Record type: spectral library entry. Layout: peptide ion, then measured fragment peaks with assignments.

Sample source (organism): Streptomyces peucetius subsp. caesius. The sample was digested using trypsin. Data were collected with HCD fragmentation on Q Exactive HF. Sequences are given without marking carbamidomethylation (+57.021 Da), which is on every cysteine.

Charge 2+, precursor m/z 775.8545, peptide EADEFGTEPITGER
<peaks>
110.072 , 73
120.081 , 167 imm(F)
129.103 , 101
136.076 , 65
141.067 , 32 int GT-H2O
155.081 , 94
158.092 , 67 y1-NH3+
159.076 , 47 int GT
173.093 , 114 a2+
175.119 , 383 y1+
183.077 , 149 b2-H2O+
185.056 , 71
187.072 , 63 int AD
201.087 , 60 b2+
217.081 , 68 int DE-CO
245.077 , 498 int DE
249.124 , 33 int EF-CO
262.119 , 32
270.110 , 69
277.119 , 88 int EF
288.123 , 40 a3+
298.103 , 311 b3-H2O+
300.155 , 103
301.495 , 46
303.135 , 38
304.163 , 32 y2+
316.114 , 125 b3+
333.189 , 171
346.155 , 67
361.184 , 131 y3+
392.144 , 93 int DEF
399.159 , 71
400.148 , 37
409.135 , 80
417.173 , 93
418.163 , 46
427.145 , 120 b4-H2O+
445.160 , 56 b4+
456.293 , 123
459.239 , 43
462.231 , 173 y4+
476.266 , 674
506.237 , 42
510.201 , 35
528.208 , 37
546.222 , 36
604.320 , 42
655.341 , 48 y6-NH3+
672.368 , 1000 y6+
689.300 , 62
758.394 , 68
783.401 , 48 y7-H2O+
801.412 , 202 y7+
902.459 , 235 y8+
919.380 , 47
941.474 , 131 y9-H2O+
959.480 , 876 y9+
1018.439 , 42
1088.544 , 53 y10-H2O+
1106.547 , 439 y10+
1217.586 , 38 y11-H2O+
1219.557 , 129
1235.589 , 69 y11+
1350.614 , 54 y12+
</peaks>
Probability: 99%

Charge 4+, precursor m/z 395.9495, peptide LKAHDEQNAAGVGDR
<peaks>
110.071 , 231 imm(H)
117.586 , 67
129.102 , 475
158.093 , 231 y1-NH3+
175.119 , 540 y1+
181.108 , 94 int AH-CO
198.998 , 74
209.104 , 186 int AH
225.195 , 281
255.001 , 74
273.118 , 74 y2-NH3+
301.519 , 117
330.141 , 160 y3-NH3+
335.189 , 220
347.168 , 726 y3+
398.235 , 157
411.708 , 125 b7++
433.751 , 198
446.229 , 122
460.216 , 96 b8-NH3++
468.731 , 352 b8++
486.241 , 85
503.258 , 1000 y5+
504.737 , 75
574.293 , 212 y6+
668.248 , 75
764.379 , 93
856.050 , 78
1381.833 , 81
</peaks>
Probability: 98%

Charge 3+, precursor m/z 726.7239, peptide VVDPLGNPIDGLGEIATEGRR
<peaks>
157.134 , 70
169.134 , 96
171.149 , 758 a2+
175.119 , 314 y1+
183.149 , 552 int PL-CO
185.092 , 193 int DP-CO
197.128 , 87
199.144 , 274 b2+
200.141 , 97
211.144 , 259 int PL
212.103 , 72 int NP
213.087 , 130 int DP
228.135 , 74 int GLG
257.161 , 70
268.166 , 126 int PLG
285.155 , 126 int LGN
301.495 , 80
308.162 , 91
312.155 , 215 int VDP
314.171 , 182 b3+
317.194 , 77
326.170 , 192 int DPL
354.217 , 78
370.241 , 101
382.208 , 208 int PLGN
383.195 , 114 int DPLG
388.242 , 123 y3+
398.242 , 90
411.224 , 105 b4+
495.266 , 105
497.235 , 152
579.815 , 805 y11++
622.331 , 162 y18+++
637.325 , 130 y12++
693.868 , 70 y13++
702.322 , 80
707.378 , 207
709.387 , 108
742.396 , 1000 y14++
790.411 , 83 y15-H2O++
799.418 , 209 y15++
799.922 , 227 y15++ M+1
827.929 , 785 y16++
840.940 , 76
884.469 , 149 y17++
884.966 , 201 y17++ M+1
885.456 , 137
904.964 , 80
924.480 , 108 y18-NH3++
933.000 , 886 y18++
934.489 , 165
962.975 , 82
963.463 , 78
984.507 , 83
990.519 , 221 y19++
997.989 , 75
998.492 , 195
1002.531 , 82 b20++
1051.554 , 112
1086.598 , 157
1141.599 , 82 y11-NH3+
1143.599 , 75
1158.619 , 317 y11+
1256.639 , 79
</peaks>
Probability: 99%

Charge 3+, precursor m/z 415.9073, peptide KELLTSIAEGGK
<peaks>
87.100 , 134
89.060 , 951
102.055 , 120 imm(E)
110.072 , 271
115.087 , 80
120.081 , 221
123.117 , 200
129.103 , 860 y1-H2O+
130.087 , 255 y1-NH3+
133.086 , 1000
136.076 , 81
141.103 , 102
143.118 , 336
147.113 , 505 y1+
155.082 , 83
155.119 , 84
157.134 , 75
158.093 , 106
159.092 , 101
171.113 , 156
173.093 , 111
173.129 , 333
175.119 , 695
176.091 , 77
177.114 , 229 b3-H2O++
185.129 , 97
186.124 , 119 y2-H2O+
197.129 , 103
197.165 , 109
199.181 , 313
201.088 , 141
201.124 , 168
203.066 , 77
204.134 , 229 y2+
215.140 , 199
216.123 , 698
218.150 , 98
224.143 , 94
224.168 , 81
227.176 , 156
240.135 , 119 b2-H2O+
243.135 , 93
246.157 , 84
246.182 , 138
258.144 , 197 b2+
261.156 , 874 y3+
274.187 , 329
288.204 , 138
301.514 , 113
331.236 , 79
345.225 , 108
353.220 , 96 b3-H2O+
371.230 , 270 b3+
372.186 , 234 y4-H2O+
390.198 , 335 y4+
444.319 , 128
461.236 , 991 y5+
484.315 , 172 b4+
557.399 , 114
574.319 , 160 y6+
603.318 , 168
654.379 , 141 b6-H2O+
661.354 , 187 y7+
672.393 , 162 b6+
</peaks>
Probability: 99%

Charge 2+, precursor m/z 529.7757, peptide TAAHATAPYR
<peaks>
84.081 , 108
85.752 , 61
86.098 , 95
102.055 , 87
105.755 , 80
109.153 , 63
110.072 , 811 imm(H)
112.372 , 72
116.071 , 71
129.102 , 343
136.087 , 68
145.097 , 375 a2+
155.082 , 60 b2-H2O+
156.500 , 61
159.420 , 60
173.092 , 322 b2+
175.120 , 394 y1+
181.109 , 201 int AH-CO
197.130 , 80
209.103 , 429 int AH
225.743 , 174
225.766 , 145
244.129 , 77 b3+
280.142 , 89 int AAH
301.502 , 132
353.194 , 156 a4+
381.186 , 123 b4+
399.207 , 89 y7-H2O++
408.211 , 345 y7++
418.210 , 99 y3-NH3+
426.213 , 69
434.729 , 93 y8-H2O++
435.231 , 100 y3+
443.734 , 133 y8++
452.225 , 113 b5+
489.248 , 88 y4-NH3+
506.276 , 137 y4+
520.779 , 79
521.778 , 101
607.318 , 651 y5+
642.347 , 88
678.359 , 1000 y6+
815.414 , 95 y7+
</peaks>
Probability: 99%

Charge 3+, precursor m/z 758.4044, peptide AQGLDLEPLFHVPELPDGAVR
<peaks>
157.134 , 38
166.050 , 110
167.093 , 60
171.113 , 46 int GL
175.119 , 103 y1+
183.077 , 222 b2-NH3+
183.149 , 79 int PL-CO
185.129 , 56
200.103 , 299 b2+
201.124 , 72 int LD-CO
209.142 , 70 int HV-CO
211.145 , 105 int PL
227.103 , 44 int EP
229.120 , 57 int LD
237.136 , 71 int HV
240.098 , 54 b3-NH3+
243.134 , 45 int LE
254.151 , 57
257.124 , 239 b3+
272.171 , 54
280.175 , 45
282.146 , 42
285.135 , 54 int FH
286.140 , 107 int GLD
308.173 , 49
340.188 , 42 int LEP
342.214 , 50
384.201 , 61 int FHV
397.171 , 80
402.246 , 391 y4+
450.199 , 53
467.277 , 49
495.272 , 146 int PLFH
566.345 , 46
594.343 , 122 int PLFHV
606.329 , 77
614.329 , 123 y6+
705.390 , 53
715.396 , 41
718.352 , 46
719.354 , 51
727.411 , 128 y7+
773.923 , 79 y14++
774.424 , 82 y14++ M+1
819.954 , 47
831.434 , 59
852.421 , 48
856.450 , 38 y8+
876.489 , 52
939.476 , 69
952.497 , 41 y17++
953.505 , 1000 y9+
981.576 , 65
1022.531 , 66
1037.551 , 49 y19++
1048.546 , 39
1052.573 , 164 y10+
1121.606 , 60
1129.592 , 51
1189.638 , 130 y11+
1235.616 , 63
1336.705 , 52 y12+
1546.841 , 93 y14+
1548.823 , 41
</peaks>
Probability: 99%